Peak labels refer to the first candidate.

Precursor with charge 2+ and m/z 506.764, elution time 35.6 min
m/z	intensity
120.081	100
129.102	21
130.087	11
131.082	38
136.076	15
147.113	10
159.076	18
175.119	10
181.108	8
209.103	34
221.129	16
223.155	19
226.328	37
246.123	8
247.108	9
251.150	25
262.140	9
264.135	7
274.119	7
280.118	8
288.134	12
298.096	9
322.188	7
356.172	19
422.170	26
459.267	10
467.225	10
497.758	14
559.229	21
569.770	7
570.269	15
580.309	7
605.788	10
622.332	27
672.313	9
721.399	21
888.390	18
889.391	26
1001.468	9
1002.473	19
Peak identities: 175.119 = y1 | 459.267 = y4 | 622.332 = y5 | 721.399 = y6 | 274.119 = b2-H2O | 264.135 = a2 | 497.758 = p-H2O++ | 136.076 = Imm-Y
Likeliest peptide: QYVYNVAR [very high, 99%]
PTMs: none; Monoisotopic mass: 1011.5138 Da; Share of listed intensity explained: 16%; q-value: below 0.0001; Protein match: Isovaleryl-CoA dehydrogenase, mitochondrial (Ivd, P12007); Protein positions: 339-346; Neutral mass: 1011.513 Da; Stretches of unproven order: Q1-Y2, N5-A7
Looks chimeric with: GTFAHLSELHC[Carbamidomethyl]DK (3+), giving 147.113 = y1 | 159.076 = b2 | 262.140 = y2 | 422.170 = y3 | 559.229 = y4 | 672.313 = y5 | 888.390 = y7 | 1001.468 = y8

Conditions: The sample was prepared from Rattus norvegicus. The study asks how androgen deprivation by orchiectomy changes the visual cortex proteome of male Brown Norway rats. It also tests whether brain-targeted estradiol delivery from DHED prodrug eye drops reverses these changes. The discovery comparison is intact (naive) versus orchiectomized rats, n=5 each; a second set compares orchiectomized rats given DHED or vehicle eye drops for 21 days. Experimental condition: strain: Brown Norway; material: visual cortex; treatment: orchiectomy. Proteins were cut into peptides with trypsin. Instrument for these spectra: Orbitrap Exploris 480.